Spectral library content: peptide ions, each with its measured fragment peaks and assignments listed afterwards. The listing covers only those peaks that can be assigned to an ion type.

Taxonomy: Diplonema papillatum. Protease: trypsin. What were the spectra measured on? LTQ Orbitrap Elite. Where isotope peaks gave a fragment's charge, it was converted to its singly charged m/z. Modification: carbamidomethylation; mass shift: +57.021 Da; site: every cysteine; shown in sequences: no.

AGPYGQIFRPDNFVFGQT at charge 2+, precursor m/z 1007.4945
120.081	2	F immonium
186.089	8	GQ internal
226.121	4	b3
230.115	4	y2-H2O
231.099	5	y2-NH3
248.126	8	y2
287.137	6	y3-H2O
288.121	2	y3-NH3
305.147	4	y3
333.158	11	FGQ internal
361.190	5	a4
389.187	3	b4
434.206	6	y4-H2O
435.188	6	y4-NH3
446.205	4	b5
452.218	18	y4
551.289	3	y5
573.276	3	PDNFV internal
574.263	5	b6
658.837	2	b12^2
659.357	2	a7
687.351	5	b7
773.394	3	b14-NH3^2
834.412	5	b8
835.426	2	b8 iso1
846.924	2	b15-NH3^2
883.946	6	b16^2
934.479	3	y16-H2O^2
990.522	26	b9
1024.481	8	y9
1180.582	9	y10
1327.654	15	y11
1440.735	11	y12
1463.717	41	b13
1562.785	100	b14
1625.829	8	y14
1709.854	39	b15
1766.869	15	b16
1885.932	13	y16
1894.940	20	b17
2013.996	49	p
How sure: 99%